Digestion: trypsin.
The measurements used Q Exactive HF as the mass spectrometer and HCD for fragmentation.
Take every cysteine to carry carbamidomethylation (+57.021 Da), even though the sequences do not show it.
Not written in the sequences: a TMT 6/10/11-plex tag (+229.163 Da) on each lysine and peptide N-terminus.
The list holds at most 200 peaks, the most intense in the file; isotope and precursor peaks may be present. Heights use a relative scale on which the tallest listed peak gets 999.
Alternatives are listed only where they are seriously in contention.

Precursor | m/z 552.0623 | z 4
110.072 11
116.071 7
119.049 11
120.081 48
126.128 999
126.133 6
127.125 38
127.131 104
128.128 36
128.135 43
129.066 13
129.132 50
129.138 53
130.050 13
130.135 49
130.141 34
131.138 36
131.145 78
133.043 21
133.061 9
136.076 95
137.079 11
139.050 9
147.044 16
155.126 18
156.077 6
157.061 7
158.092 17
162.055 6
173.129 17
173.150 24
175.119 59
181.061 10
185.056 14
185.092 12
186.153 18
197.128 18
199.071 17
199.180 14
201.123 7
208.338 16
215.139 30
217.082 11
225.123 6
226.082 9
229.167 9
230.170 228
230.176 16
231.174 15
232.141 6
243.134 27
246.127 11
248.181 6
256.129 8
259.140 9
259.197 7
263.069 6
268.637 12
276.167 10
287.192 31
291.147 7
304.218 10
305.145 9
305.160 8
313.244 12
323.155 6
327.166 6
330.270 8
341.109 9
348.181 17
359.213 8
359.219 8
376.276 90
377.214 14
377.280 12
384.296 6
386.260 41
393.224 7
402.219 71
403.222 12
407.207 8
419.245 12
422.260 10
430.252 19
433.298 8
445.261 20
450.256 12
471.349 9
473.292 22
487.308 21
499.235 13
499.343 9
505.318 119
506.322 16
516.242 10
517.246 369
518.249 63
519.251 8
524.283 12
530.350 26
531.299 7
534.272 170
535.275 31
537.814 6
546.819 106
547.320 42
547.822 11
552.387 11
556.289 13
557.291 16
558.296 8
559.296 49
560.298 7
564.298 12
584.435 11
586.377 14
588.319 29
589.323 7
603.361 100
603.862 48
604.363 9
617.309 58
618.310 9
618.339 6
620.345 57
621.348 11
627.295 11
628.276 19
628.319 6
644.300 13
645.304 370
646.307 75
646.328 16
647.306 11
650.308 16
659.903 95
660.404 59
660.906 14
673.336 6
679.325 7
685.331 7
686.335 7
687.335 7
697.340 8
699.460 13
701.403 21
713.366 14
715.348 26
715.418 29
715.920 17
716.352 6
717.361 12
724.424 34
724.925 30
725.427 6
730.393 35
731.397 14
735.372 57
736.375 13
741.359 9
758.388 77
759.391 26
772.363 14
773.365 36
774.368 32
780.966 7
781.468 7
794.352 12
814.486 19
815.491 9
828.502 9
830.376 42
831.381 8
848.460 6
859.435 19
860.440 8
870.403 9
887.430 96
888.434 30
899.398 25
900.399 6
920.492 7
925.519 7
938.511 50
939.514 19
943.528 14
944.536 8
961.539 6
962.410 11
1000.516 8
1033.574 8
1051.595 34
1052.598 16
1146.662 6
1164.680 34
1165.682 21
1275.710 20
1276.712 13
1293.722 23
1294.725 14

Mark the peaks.
- y1, 376.276
- y2, 505.318
- y3, 620.345
- y4, 735.372
- y5^2, 546.819
- y6^2, 603.361
- y7^2, 659.903
- y8^2, 724.424
- y9^2, 780.966
- b1, 287.192
- b2, 402.219
- b3, 517.246
- b4, 645.304
- b5, 758.388
- b6, 887.430
- b7, 1000.516
- y2-H2O, 487.308
- y4-H2O, 717.361
- y5-H2O^2, 537.814
- y8-H2O^2, 715.418
- b3-H2O, 499.235
- b4-H2O, 627.295
- b4-NH3, 628.276
- b5-NH3, 741.359
- b6-NH3, 870.403
- a1, 259.197
- a4, 617.309
- a5, 730.393
- a6, 859.435
- internal-LE-CO, 215.139
- internal-LE-H2O, 225.123
- internal-LE, 243.134
- internal-IK, 471.349
- internal-KD, 473.292
- internal-LIK, 584.435
- internal-IKD, 586.377
- internal-KDD, 588.319
- internal-LIKD, 699.460
- internal-IKDD, 701.403
- whole tag, 230.170
- tag reporter, 126.128
- tag reporter, 126.133
- tag reporter, 127.125
- tag reporter, 127.131
- tag reporter, 128.128
- tag reporter, 128.135
- tag reporter, 129.132
- tag reporter, 129.138
- tag reporter, 130.135
- tag reporter, 130.141
- tag reporter, 131.138
- tag reporter, 131.145
- whole tag 13C, 231.174
- y1 13C, 377.280
- b2 13C, 403.222
- y2 13C, 506.322
- b3 13C, 518.249
- b3 13C2, 519.251
- y5^2 13C, 547.320
- y5^2 13C2, 547.822
- internal-KDD 13C, 589.323
- y6^2 13C, 603.862
- y6^2 13C2, 604.363
- a4 13C, 618.310
- y3 13C, 621.348
- b4 13C, 646.307
- b4 13C2, 647.306
- y7^2 13C, 660.404
- y7^2 13C2, 660.906
- y8-H2O^2 13C, 715.920
- y8^2 13C, 724.925
- y8^2 13C2, 725.427
- a5 13C, 731.397
- y4 13C, 736.375
- b5 13C, 759.391
- y9^2 13C, 781.468
- a6 13C, 860.440
- b6 13C, 888.434

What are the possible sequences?
GDDQLELIKDDEK [99%]

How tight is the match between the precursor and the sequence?
By calculation the m/z is 552.0609, which means an error of +2.5 ppm.